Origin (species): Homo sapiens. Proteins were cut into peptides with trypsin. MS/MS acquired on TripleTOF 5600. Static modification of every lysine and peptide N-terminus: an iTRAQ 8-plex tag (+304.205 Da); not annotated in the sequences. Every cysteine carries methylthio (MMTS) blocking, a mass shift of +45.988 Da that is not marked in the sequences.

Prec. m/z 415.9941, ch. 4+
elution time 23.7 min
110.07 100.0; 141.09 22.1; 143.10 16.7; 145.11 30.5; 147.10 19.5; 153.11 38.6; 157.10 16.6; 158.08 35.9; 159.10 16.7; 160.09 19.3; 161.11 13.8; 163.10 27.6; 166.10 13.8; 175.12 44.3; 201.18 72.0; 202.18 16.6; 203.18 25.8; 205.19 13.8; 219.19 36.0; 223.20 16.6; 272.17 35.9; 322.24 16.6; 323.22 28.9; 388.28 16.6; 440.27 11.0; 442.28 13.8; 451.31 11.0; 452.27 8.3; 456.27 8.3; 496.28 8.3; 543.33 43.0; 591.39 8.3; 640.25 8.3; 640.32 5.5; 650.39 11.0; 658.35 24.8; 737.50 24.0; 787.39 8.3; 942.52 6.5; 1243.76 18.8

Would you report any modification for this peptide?
No, there is none to report.

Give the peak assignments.
- y1, 175.12
- y2, 272.17
- y5, 543.33
- y6, 658.35
- y7, 787.39
- b1, 737.50
- Imm-H, 110.07

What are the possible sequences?
KHEDSAIPR [near certain, 99%]

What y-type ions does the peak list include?
y1, y2, y5, y6 and y7.

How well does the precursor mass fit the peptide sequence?
Computed m/z 415.9952, giving -2.7 ppm error.

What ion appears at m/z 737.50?
At m/z 737.50: b1, corresponding to the first residue (K), charge 1+.